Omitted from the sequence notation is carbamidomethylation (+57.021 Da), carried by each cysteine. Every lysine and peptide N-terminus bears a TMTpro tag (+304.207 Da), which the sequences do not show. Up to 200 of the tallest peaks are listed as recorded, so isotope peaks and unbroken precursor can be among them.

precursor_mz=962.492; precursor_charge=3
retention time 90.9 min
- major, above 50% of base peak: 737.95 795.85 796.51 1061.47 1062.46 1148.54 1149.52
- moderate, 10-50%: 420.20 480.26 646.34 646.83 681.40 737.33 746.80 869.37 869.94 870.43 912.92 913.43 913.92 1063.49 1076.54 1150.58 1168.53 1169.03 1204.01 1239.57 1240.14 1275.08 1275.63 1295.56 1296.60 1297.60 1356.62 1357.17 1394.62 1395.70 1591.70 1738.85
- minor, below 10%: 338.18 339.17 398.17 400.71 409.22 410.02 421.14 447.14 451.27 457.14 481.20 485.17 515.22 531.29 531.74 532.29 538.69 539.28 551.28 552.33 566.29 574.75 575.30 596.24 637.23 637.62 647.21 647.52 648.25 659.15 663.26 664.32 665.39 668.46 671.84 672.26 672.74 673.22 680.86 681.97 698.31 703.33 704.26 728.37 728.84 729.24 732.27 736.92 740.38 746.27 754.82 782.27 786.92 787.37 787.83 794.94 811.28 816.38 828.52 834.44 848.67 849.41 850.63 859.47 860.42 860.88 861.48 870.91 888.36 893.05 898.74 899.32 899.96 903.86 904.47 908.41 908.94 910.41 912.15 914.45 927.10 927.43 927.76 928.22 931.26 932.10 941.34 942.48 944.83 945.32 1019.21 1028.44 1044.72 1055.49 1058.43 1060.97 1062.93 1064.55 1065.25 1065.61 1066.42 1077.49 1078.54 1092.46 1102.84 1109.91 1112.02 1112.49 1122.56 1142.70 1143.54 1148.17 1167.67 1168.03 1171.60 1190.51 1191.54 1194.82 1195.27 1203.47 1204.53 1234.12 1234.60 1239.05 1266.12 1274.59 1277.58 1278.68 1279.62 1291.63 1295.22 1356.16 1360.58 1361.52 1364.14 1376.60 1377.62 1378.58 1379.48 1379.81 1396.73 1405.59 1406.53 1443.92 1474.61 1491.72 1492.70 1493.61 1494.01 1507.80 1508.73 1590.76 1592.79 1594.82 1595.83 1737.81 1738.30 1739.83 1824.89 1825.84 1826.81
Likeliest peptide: DPEGPLYNTSLVFSPDGQLAAAYR (prob. 0.99)
Modifications: only the fixed ones
Matched intensity: 41%
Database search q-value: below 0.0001
Protein's organism: Streptomyces formicae
Neutral mass: 2884.454 Da
Peaks accounted for: 338.18 [y2], 409.22 [y3], 480.26 [y4], 551.28 [y5], 664.32 [y6], 849.41 [y8], 1061.47 [y10], 1148.54 [y11], 1295.56 [y12], 1394.62 [y13], 1507.80 [y14], 1594.82 [y15], 420.20 [b1], 646.34 [b3], 703.33 [b4], 913.43 [b6], 1076.54 [b7], 1190.51 [b8], 1291.63 [b9], 1378.58 [b10], 1491.72 [b11], 1590.76 [b12], 795.85 [b12++], 1737.81 [b13], 869.94 [b13++], 1824.89 [b14], 912.92 [b14++], 1168.53 [b19++], 1204.01 [b20++], 1239.57 [b21++], 1275.08 [b22++], 1356.62 [b23++], 421.14 [b1 M+1], 665.39 [y6 M+1], 704.26 [b4 M+1], 1062.46 [y10 M+1], 1077.49 [b7 M+1], 1379.48 [b10 M+1], 1508.73 [y14 M+1], 1591.70 [b12 M+1], 1595.83 [y15 M+1], 1825.84 [b14 M+1]

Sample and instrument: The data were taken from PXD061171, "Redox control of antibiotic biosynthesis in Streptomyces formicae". Sample organism: Streptomyces formicae. Experimental condition: material: whole-cell biomass; medium: SFM agar; time: 5 days growth. Protease for the digest: trypsin. The spectra come from Orbitrap Eclipse, and fragmentation was by CID. Fragment tolerance: 0.5 m/z.